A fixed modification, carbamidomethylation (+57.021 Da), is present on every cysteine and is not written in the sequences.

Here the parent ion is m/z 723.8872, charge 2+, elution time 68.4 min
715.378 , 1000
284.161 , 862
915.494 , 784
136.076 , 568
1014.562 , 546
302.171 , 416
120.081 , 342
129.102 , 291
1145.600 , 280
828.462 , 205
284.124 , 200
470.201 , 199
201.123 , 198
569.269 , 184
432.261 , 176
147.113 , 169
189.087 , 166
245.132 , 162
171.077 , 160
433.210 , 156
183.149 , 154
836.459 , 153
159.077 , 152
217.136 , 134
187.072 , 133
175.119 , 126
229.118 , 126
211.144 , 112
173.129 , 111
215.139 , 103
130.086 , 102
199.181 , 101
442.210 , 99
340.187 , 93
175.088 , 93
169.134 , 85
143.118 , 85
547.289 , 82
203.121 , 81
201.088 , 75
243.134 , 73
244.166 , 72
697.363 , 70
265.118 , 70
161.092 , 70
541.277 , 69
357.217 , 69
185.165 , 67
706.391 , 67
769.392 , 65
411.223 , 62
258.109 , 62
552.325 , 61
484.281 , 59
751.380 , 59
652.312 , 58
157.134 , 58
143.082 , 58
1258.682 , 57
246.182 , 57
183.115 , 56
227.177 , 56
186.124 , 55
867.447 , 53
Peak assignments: 147.113: y1 +K, 246.182: y2 +V, 432.261: y3 +W, 547.289: y4 +D, 715.378: y6 +PA, 828.462: y7 +L, 915.494: y8 +S, 1014.562: y9 +V, 1145.600: y10 +M, 1258.682: y11 +L, 189.087: b2 +ST, 302.171: b3 +L, 433.210: b4 +M, 129.102: y1-H2O, 130.086: y1-NH3, 697.363: y6-H2O, 171.077: b2-H2O, 284.161: b3-H2O, 161.092: a2, 159.077: AD-CO internal, 173.129: SL-CO internal, 183.115: SL-H2O internal, 183.149: LP-CO internal, 187.072: AD internal, 201.123: SL internal, 211.144: LP internal, 215.139: TL internal, 217.136: LM-CO internal, 245.132: LM internal, 284.124: PAD internal, 470.201: PADW internal, 569.269: PADWV internal
Peptide candidates:
- STLMVSLPADWVK | 0.99
Mods: none
Chemical formula: C66H107N15O19S
Explained intensity: 70%
Bond coverage: 10 of 12
Order not shown by the fragments: S1-T2, P8-A9

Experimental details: Conditions of this sample: organism: Metallosphaera javensis and Candidatus Micrarchaeota ARM-1; material: whole cells; treatment: co-culture with symbiont ARM-1. Proteolytic enzyme: trypsin. Spectra were recorded on Orbitrap Exploris 480 using HCD fragmentation.